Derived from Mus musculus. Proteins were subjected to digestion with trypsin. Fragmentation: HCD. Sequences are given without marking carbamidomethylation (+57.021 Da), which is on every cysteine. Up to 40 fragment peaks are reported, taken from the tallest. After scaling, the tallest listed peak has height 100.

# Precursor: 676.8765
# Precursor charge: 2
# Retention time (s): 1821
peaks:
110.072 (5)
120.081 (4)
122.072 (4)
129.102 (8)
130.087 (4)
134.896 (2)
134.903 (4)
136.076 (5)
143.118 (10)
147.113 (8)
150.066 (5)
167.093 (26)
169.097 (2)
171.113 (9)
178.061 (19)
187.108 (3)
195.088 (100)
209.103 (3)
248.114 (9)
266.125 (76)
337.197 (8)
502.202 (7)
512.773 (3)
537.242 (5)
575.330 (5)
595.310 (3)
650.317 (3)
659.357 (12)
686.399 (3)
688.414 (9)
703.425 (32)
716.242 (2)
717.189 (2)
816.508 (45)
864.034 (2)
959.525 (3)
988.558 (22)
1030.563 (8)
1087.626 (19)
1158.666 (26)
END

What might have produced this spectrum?
#1 GHAVGDIPGVRFK (0.99)

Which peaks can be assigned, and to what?
immonium H = 110.072; immonium F = 120.081; y1-H2O = 129.102; y1-NH3 = 130.087; internal-AV-CO = 143.118; y1 = 147.113; a2 = 167.093; internal-AV = 171.113; b2 = 195.088; internal-HA = 209.103; b3-H2O = 248.114; b3 = 266.125; b6 = 537.242; b12-NH3++ = 595.310; y6-NH3 = 686.399; y6 = 703.425; y7 = 816.508; y9 = 988.558; y10 = 1087.626; y11 = 1158.666

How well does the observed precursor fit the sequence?
The calculated m/z equals 676.8753; accordingly, the error equals +1.8 ppm.